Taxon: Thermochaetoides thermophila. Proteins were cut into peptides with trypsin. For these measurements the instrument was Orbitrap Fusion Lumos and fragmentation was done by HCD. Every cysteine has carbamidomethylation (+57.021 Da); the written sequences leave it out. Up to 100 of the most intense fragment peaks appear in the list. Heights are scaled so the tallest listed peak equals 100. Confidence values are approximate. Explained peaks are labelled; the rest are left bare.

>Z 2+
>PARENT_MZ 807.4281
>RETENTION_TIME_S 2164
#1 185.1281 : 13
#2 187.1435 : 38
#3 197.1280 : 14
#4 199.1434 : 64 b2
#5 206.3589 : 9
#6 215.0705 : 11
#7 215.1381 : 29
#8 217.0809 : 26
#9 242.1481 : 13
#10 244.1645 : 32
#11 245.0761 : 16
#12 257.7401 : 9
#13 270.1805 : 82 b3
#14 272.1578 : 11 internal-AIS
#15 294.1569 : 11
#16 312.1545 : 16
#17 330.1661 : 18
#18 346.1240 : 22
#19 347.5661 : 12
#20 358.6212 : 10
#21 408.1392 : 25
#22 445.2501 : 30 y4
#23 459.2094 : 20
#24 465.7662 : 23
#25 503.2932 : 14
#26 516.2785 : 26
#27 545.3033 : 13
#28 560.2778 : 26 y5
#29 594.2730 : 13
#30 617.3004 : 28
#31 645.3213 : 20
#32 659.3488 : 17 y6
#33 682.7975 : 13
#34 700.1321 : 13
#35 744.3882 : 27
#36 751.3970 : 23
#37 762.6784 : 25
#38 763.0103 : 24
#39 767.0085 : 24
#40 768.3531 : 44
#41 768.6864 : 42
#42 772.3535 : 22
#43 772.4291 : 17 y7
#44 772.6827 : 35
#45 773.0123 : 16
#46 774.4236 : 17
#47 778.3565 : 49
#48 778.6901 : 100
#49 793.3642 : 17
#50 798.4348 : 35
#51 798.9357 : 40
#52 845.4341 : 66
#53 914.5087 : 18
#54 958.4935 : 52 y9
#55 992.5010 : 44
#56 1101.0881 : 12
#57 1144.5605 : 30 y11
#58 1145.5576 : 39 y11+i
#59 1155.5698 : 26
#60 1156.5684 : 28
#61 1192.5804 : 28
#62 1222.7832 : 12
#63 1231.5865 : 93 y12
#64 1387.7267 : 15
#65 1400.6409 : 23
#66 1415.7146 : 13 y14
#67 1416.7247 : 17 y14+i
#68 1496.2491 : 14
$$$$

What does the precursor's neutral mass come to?
1612.842 Da; that is (m/z − 1.00728) times 2.

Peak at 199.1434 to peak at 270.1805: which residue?
The peaks are 71.0371 apart, matching alanine (A) with residue mass 71.0371.

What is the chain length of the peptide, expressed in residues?
The peptide is 16 residues long.

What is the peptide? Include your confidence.
VVAISGEGELVDQAAR
Reliability: 99%
Other candidates: -

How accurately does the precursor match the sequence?
The calculated m/z equals 807.4283; accordingly, the error equals -0.2 ppm.